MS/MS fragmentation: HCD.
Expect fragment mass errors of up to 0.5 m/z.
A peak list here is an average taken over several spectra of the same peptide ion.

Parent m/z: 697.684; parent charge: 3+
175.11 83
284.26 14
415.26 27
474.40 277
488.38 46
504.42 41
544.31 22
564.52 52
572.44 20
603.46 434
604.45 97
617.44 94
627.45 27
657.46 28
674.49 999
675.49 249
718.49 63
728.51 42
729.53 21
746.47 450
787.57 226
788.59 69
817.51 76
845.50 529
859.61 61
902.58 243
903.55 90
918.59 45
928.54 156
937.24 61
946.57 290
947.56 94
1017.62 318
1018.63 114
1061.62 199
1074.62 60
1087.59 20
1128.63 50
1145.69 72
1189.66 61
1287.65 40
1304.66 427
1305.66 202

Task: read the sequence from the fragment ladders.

The precursor is at m/z 697.684, its charge is 3+, and its neutral mass is 2090.030 Da.

y-ion ladder, read starting at the C-terminus, from H2O plus a proton (19.018):
y1 175.11: +156.09 = R
y 474.40: +299.29 = a gap consistent with L/I + W
y 603.46: +129.06 = E
y 674.49: +71.03 = A
y 787.57: +113.08 = L/I
y 902.58: +115.01 = D
y 1017.62: +115.04 = D
y 1145.69: +128.07 = K/Q
From the end of the y ladder to the whole peptide (MH+): 945.35 = a gap of unknown composition

b series, N-terminal end first, starting from the mass of a proton (1.007):
b 488.38: +487.37 = a gap of unknown composition
b 617.44: +129.06 = E
b 746.47: +129.03 = E
b 845.50: +99.03 = V
b 946.57: +101.07 = T
b 1074.62: +128.05 = K/Q
b 1189.66: +115.04 = D
b 1304.66: +115.00 = D

From these steps alone: (487.37 Da)EEVT(K/Q)DDLAE(299.29 Da)R. L stands for leucine or isoleucine, which have the same mass.

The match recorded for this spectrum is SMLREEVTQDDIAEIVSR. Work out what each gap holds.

SMLR weighs 487.258, for the gap of 487.37.
IVS weighs 299.185, for the gap of 299.29.
The whole peptide comes to 2090.031 Da, against 2090.030 measured.

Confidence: very high
Ions assigned: [(175.11, "y1"), (474.40, "y4"), (488.38, "b4"), (564.52, "y10-H2O++"), (603.46, "y5"), (604.45, "y5 M+1"), (617.44, "b5"), (657.46, "y6-NH3"), (674.49, "y6"), (675.49, "y6 M+1"), (718.49, "a6"), (728.51, "b6-H2O"), (729.53, "b6-H2O M+1"), (746.47, "b6"), (787.57, "y7"), (788.59, "y7 M+1"), (817.51, "a7"), (845.50, "b7"), (902.58, "y8"), (903.55, "y8 M+1"), (918.59, "a8"), (937.24, "y16++"), (946.57, "b8"), (947.56, "b8 M+1"), (1017.62, "y9"), (1018.63, "y9 M+1"), (1074.62, "b9"), (1128.63, "y10-NH3"), (1145.69, "y10"), (1189.66, "b10"), (1287.65, "b11-NH3"), (1304.66, "b11"), (1305.66, "b11 M+1")]